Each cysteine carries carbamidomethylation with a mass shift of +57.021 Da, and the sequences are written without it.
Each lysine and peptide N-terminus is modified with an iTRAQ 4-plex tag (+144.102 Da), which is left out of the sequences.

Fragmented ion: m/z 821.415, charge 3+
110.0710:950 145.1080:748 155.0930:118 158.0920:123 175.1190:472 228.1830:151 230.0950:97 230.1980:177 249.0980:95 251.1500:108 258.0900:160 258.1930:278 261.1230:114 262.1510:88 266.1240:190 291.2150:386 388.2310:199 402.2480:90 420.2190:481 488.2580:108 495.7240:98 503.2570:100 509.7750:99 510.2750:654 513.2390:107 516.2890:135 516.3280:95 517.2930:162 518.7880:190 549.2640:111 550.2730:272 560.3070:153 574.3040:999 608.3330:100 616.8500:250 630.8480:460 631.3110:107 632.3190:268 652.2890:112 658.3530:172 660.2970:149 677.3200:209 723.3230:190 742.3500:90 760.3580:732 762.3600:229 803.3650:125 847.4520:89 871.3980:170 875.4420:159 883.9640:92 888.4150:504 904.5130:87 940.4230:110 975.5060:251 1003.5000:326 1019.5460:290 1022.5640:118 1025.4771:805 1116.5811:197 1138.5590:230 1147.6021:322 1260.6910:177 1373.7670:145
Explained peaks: 175.1190: y1+; 262.1510: y2+; 420.2190: y4+; 549.2640: y5+; 677.3200: y6+; 258.1930: b1+; 517.2930: b3+; 632.3190: b4+; 904.5130: b5+; 1019.5460: b6+; 510.2750: b6++; 1147.6021: b7+; 574.3040: b7++; 1260.6910: b8+; 630.8480: b8++; 1373.7670: b9+; 158.0920: y1-NH3+; 660.2970: y6-NH3+; 760.3580: y7-CH4SO+; 888.4150: y8-CH4SO+; 1025.4771: y9-CH4SO+; 1138.5590: y10-CH4SO+; 230.1980: a1+; 251.1500: internal-IH; 266.1240: internal-HQ; 388.2310: internal-DK; 503.2570: internal-DKD; 516.2890: internal-QDK; 110.0710: immonium H; 145.1080: intact tag
Likeliest peptide: IMQDKDQLIHQM(ox)QEGTSR, 0.99
Modifications: oxidation on M12
Calculated mass: 2461.2297 Da
Bond coverage: 13 of 17
Source protein: Tektin-5 (Tekt5, G5E8A8)
Location: 123-140

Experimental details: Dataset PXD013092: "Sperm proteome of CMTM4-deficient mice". Sample from Mus musculus. Experimental condition: material: sperm; itraq mix: Cmtm4 knockout and wild type. Enzymatic digestion was performed using trypsin. The instrument used was Q Exactive.